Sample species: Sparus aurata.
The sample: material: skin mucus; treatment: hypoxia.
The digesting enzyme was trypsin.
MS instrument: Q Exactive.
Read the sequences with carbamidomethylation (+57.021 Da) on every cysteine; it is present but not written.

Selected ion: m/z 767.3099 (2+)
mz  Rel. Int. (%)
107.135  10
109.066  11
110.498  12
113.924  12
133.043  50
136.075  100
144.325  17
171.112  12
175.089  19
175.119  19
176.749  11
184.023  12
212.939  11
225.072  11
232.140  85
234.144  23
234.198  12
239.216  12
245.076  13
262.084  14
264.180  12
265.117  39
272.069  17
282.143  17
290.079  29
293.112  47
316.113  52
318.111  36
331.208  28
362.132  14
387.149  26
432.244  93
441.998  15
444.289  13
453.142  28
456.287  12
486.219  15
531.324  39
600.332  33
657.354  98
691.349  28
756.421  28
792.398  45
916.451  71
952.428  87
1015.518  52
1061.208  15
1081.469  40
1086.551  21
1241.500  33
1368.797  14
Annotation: y1 +R (175.119); y2 +G (232.140); y3 +V (331.208); y4 +L (444.289); y5 +S (531.324); y6 +C (691.349); y7 +T (792.398); y8 +C (952.428); y9 +E (1081.469); y10 +C (1241.500); b2 +YE (293.112); b3 +C (453.142); a2 (265.117); int(CT) (262.084); int(EC-H2O) (272.069); int(EC) (290.079); imm(C(cam)) (133.043); imm(Y) (136.075)
Top candidate: YECECTCSLVGR, very high, 99%
PTMs: only the fixed ones | Precursor mass error: -0.4 ppm | Matched intensity: 47% | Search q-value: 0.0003
Likely interfering peptide: MADEAVCVGPAPTSK (2+, m/z 766.86): y2 (234.144); b3 (318.111); y4 (432.244); y6 (600.332); y7 (657.354); y8 (756.421); y9 (916.451); y10 (1015.518); y11 (1086.551)